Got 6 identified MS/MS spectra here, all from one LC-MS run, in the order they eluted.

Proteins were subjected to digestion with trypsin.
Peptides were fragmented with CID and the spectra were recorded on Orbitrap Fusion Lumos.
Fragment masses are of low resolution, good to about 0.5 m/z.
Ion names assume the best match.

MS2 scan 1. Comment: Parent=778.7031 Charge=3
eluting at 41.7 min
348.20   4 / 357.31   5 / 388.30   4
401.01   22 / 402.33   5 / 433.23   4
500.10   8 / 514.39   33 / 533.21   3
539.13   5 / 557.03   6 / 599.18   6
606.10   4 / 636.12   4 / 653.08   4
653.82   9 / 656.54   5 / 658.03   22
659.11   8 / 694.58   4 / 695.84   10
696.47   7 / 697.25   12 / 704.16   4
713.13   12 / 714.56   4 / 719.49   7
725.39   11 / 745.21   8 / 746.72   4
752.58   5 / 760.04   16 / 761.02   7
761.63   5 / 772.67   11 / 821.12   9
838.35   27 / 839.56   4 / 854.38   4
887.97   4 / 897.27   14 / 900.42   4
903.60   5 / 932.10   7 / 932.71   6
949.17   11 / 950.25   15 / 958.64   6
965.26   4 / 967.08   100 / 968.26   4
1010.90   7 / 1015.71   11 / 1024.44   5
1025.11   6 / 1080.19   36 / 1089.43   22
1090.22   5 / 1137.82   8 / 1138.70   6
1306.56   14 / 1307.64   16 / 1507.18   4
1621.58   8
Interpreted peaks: 713.13 = y(6), 514.39 = y(9)(2+), 838.35 = y(13)(2+), 967.08 = y(16)(2+), 1024.44 = y(17)(2+), 1089.43 = y(18)(2+), 401.01 = b(3), 658.03 = b(6), 821.12 = b(7), 949.17 = b(8), 653.82 = b(10)(2+), 1080.19 = b(18)(2+), 500.10 = y(4)-NH3, 599.18 = y(5)-NH3, 897.27 = y(8)-NH3, 932.10 = b(8)-NH3, 1015.71 = y(17)-NH3(2+) or y(17)-H2O(2+), 659.11 = b(6)+i
Call: REDAGEYQC[+125.0477]EISNPVSVRR via the M+1 peak
Probability correct: 99%
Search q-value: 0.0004
Protein's organism: Mus musculus

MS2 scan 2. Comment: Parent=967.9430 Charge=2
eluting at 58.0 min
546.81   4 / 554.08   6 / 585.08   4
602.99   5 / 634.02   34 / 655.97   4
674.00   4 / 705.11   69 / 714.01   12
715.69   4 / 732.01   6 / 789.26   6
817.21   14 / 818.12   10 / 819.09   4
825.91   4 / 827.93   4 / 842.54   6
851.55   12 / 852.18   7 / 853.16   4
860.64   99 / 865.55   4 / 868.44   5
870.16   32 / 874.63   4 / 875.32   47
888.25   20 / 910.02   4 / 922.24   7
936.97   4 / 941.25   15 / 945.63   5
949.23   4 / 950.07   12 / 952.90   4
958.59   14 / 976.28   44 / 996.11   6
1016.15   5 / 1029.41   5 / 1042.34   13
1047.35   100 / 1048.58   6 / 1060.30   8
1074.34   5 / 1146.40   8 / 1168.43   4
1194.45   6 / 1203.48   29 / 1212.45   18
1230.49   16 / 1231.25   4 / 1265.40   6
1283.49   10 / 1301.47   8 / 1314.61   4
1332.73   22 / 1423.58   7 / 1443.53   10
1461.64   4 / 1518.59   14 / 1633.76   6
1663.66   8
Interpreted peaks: 634.02 = y(5), 705.11 = y(6), 875.32 = y(8), 976.28 = y(9), 1047.35 = y(10), 1146.40 = y(11), 1203.48 = y(12), 1461.64 = y(14), 1518.59 = y(15), 817.21 = y(16)(2+), 860.64 = y(17)(2+), 602.99 = b(6), 789.26 = b(8), 888.25 = b(9), 1060.30 = b(11), 1230.49 = b(13), 1301.47 = b(14), 1029.41 = y(10)-H2O, 1314.61 = y(13)-H2O, 1443.53 = y(14)-H2O, 585.08 = b(6)-H2O, 714.01 = b(7)-H2O, 870.16 = b(9)-H2O, 941.25 = b(10)-H2O, 1042.34 = b(11)-H2O, 1212.45 = b(13)-H2O, 1283.49 = b(14)-H2O, 958.59 = parent-H2O(2+)
Call: TLSN[+0.9840]GEEGVATGIASC[+125.0477]SGR
Probability correct: 98%
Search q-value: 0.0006

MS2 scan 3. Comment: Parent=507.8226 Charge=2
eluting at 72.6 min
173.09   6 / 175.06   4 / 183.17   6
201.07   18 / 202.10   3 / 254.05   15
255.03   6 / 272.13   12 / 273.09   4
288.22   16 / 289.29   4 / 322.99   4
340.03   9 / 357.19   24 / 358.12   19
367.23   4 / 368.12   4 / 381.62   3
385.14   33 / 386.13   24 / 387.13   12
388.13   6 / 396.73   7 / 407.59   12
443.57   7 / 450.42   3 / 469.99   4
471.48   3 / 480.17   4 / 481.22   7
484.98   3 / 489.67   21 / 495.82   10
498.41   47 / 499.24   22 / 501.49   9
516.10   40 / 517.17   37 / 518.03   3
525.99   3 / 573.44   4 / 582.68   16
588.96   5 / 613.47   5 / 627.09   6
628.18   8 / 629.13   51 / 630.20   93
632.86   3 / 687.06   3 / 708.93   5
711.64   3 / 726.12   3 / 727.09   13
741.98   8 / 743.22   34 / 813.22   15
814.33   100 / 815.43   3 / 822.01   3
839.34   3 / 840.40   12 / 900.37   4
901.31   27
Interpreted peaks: 175.06 = y(1), 288.22 = y(2), 516.10 = y(4), 629.13 = y(5), 272.13 = b(3), 385.14 = b(4), 613.47 = b(6), 839.34 = b(8), 254.05 = b(3)-H2O, 367.23 = b(4)-H2O, 480.17 = b(5)-H2O, 357.19 = a(4), 498.41 = parent-H2O(2+)
Call: ASLLLDLIR via the M+1 peak
Probability correct: 99%
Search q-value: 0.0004
Protein's organism: Mus musculus

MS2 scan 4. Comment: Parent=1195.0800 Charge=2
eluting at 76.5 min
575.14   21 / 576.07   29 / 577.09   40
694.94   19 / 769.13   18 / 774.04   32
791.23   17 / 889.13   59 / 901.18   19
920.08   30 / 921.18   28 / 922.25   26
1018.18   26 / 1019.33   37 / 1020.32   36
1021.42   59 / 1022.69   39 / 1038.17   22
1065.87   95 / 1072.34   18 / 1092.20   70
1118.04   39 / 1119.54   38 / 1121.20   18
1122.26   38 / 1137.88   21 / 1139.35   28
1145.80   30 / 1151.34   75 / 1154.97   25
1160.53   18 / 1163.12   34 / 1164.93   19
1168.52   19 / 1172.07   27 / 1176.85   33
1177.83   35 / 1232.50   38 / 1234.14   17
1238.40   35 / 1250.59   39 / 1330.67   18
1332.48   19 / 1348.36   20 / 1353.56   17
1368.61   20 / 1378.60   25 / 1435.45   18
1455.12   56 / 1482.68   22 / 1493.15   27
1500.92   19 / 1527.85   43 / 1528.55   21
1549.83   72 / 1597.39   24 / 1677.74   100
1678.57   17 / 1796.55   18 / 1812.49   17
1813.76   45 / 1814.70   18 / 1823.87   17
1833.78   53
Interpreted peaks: 774.04 = y(7), 1151.34 = y(10), 1250.59 = y(11), 1378.60 = y(13), 1549.83 = y(15), 1677.74 = y(17), 1833.78 = y(19), 1065.87 = y(22)(2+), 769.13 = b(9), 1139.35 = b(14), 1238.40 = b(15), 1482.68 = b(17)-H2O, 889.13 = y(8) or y(18)(2+), 1678.57 = y(17)+i
Call: SGNPSLGVGAGNGAVYVDATANIER
Probability correct: 90%
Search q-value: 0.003

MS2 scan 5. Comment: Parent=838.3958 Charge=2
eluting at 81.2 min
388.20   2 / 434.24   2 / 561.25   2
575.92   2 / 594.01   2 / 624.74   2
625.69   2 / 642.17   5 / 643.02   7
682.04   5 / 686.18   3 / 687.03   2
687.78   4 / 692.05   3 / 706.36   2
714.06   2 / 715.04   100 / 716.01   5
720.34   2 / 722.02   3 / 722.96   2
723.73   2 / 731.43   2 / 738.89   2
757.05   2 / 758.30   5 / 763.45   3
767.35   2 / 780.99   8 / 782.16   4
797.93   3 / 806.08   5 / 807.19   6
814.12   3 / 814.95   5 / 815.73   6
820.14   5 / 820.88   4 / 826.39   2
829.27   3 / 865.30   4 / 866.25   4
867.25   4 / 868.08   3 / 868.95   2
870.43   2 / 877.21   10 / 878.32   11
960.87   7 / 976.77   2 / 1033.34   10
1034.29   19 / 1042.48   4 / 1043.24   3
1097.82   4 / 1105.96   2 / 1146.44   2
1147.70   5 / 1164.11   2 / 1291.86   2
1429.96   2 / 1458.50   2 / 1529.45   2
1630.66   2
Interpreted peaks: 388.20 = y(4), 877.21 = y(9), 1033.34 = y(11), 1146.44 = y(12), 715.04 = y(15)(2+), 642.17 = b(6), 682.04 = b(7)-NH3
Call: DMPANLGVADMGDGLAK via the M+1 peak
Probability correct: 85%
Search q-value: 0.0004

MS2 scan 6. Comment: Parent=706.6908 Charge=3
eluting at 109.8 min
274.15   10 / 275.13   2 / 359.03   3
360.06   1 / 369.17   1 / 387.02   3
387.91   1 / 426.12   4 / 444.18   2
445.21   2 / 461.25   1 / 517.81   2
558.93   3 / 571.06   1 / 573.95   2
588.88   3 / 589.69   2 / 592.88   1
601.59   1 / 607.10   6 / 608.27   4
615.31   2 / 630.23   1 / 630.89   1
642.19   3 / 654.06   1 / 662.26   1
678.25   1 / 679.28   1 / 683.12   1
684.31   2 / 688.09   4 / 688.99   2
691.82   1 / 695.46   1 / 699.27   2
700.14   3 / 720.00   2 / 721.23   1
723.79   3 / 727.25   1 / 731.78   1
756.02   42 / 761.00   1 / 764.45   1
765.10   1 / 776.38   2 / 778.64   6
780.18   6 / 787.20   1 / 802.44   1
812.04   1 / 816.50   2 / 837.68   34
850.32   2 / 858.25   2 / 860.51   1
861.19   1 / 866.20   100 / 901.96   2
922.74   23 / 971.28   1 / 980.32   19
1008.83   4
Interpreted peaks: 756.02 = y(13)(2+), 837.68 = y(14)(2+), 866.20 = y(15)(2+), 922.74 = y(16)(2+), 980.32 = y(17)(2+), 274.15 = b(3), 387.02 = b(4), 607.10 = b(6), 426.12 = b(5)-H2O, 359.03 = a(4)
Call: TGDLGYIDEDGFLFLTGRK via the M+1 peak
Probability correct: 99%
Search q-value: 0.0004